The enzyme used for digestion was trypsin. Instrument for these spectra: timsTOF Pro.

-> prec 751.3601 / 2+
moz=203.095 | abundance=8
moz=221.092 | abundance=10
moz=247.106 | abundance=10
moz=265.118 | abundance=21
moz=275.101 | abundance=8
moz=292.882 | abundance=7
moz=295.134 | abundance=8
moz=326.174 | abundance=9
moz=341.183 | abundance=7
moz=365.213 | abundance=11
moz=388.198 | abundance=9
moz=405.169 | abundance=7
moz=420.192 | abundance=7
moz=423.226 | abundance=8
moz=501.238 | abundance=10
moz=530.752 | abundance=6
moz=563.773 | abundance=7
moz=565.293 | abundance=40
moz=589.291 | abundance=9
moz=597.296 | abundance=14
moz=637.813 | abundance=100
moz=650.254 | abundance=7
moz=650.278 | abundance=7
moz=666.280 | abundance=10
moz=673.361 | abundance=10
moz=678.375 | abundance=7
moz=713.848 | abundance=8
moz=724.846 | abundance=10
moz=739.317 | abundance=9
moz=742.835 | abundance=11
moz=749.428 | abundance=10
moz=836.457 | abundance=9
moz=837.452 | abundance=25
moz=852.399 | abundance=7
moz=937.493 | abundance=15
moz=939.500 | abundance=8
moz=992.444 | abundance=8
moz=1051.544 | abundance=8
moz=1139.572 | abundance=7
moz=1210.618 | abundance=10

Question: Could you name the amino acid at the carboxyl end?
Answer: Lysine, K.

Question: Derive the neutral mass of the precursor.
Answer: 1500.706 Da, the result of (m/z minus 1.00728) times 2.

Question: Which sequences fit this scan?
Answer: EYASNTSALAEFAK 99%

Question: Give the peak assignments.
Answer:
- a2+, 265.118
- b2-H2O+, 275.101
- y3+, 365.213
- y5+, 565.293
- b6+, 666.280
- y6+, 678.375
- p-NH3++, 742.835
- y7+, 749.428
- y8+, 836.457
- y9+, 937.493
- y10+, 1051.544

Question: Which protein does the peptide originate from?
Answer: Small ribosomal subunit protein mS47 (snr1, O74802), residues 304 to 317.